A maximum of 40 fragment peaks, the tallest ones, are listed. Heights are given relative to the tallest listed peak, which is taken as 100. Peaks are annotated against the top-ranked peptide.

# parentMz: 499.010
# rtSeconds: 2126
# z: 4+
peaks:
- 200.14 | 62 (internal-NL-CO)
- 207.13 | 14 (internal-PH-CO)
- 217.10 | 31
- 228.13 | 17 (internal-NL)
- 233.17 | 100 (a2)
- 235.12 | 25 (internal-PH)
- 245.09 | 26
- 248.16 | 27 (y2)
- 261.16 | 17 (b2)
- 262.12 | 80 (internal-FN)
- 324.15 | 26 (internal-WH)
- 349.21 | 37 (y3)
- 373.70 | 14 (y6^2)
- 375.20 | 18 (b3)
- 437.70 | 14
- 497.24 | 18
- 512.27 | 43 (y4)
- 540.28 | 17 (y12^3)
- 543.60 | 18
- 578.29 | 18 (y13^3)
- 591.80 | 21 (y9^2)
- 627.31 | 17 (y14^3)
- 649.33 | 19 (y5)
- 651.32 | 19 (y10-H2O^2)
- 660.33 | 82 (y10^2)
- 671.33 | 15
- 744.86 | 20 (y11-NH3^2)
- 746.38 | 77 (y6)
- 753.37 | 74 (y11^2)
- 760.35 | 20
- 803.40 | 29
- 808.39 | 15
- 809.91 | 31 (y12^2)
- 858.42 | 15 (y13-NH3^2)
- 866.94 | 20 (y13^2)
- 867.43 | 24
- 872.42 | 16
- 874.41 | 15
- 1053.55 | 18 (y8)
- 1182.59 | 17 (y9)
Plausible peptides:
#1 LFNLWHEH[+57.0215]LPHYTTK: 0.65
#2 LFNLWHE[+57.0215]HLPHYTTK: 0.05
The fragments leave the site open.

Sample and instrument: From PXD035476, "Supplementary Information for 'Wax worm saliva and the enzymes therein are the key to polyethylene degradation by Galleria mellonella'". The origin of the sample is Galleria mellonella. Saliva diluted in Tris-Cl/NaCl/DTT/glycerol buffer; tryptic peptides separated on Easy-nLC 1000 with PepMap C18 (15 cm), 60 min gradient; Q Exactive HF, data-dependent top-15 HCD, positive mode; Sequest/Proteome Discoverer search. Conditions of this sample: material: saliva; time: larva; medium: beeswax. Proteins were cut into peptides with trypsin. The measurements were made on Q Exactive HF.